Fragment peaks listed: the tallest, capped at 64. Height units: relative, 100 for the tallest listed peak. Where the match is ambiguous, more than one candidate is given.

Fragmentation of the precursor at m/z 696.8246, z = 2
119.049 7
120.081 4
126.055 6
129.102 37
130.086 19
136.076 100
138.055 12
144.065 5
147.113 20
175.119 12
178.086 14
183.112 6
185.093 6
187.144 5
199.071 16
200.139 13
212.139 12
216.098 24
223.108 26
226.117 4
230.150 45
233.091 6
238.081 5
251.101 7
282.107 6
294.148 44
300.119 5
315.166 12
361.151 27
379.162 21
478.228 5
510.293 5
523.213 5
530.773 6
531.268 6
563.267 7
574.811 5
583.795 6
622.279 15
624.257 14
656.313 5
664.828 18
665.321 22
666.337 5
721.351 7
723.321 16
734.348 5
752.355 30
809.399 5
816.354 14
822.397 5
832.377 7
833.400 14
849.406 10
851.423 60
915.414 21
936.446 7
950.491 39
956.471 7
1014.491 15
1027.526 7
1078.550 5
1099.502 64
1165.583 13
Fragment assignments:
y1 147.11
y2 294.15
y7 816.35
y8 915.41
y9 1014.49
b2 251.10
b3 379.16
b4 478.23
b8 849.41
b10 1099.50
y1-H2O 129.10
y1-NH3 130.09
y2-CH4SO 230.15
y6-CH4SO 665.32
y7-CH4SO 752.36
y8-CH4SO 851.42
y9-CH4SO 950.49
y10-CH4SO 1078.55
y10-NH3²⁺ 563.27
y11-CH4SO 1165.58
b2-H2O 233.09
b3-H2O 361.15
b8-NH3 832.38
a2 223.11
p-CH4SO²⁺ 664.83
internal SQ 216.10
internal SQV 315.17
immonium Y 136.08
Proposed peptide: YSQVVSNALDM[Oxidation]K, carrying a sodium ion in place of a proton (+21.982 Da) at an undetermined site
Reliability: probable

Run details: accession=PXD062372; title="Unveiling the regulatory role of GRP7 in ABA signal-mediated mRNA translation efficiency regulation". The sample was taken from Arabidopsis thaliana. Conditions of this sample: material: seedlings, 3 days old; strain: Col-0; genotype: pACTIN2::FLAG-eL18y transgenic; extract: anti-FLAG immunoprecipitate; method: in-gel digest, nanoLC-MS/MS Q Exactive. Protein digestion was performed with trypsin. Spectra were acquired by HCD fragmentation.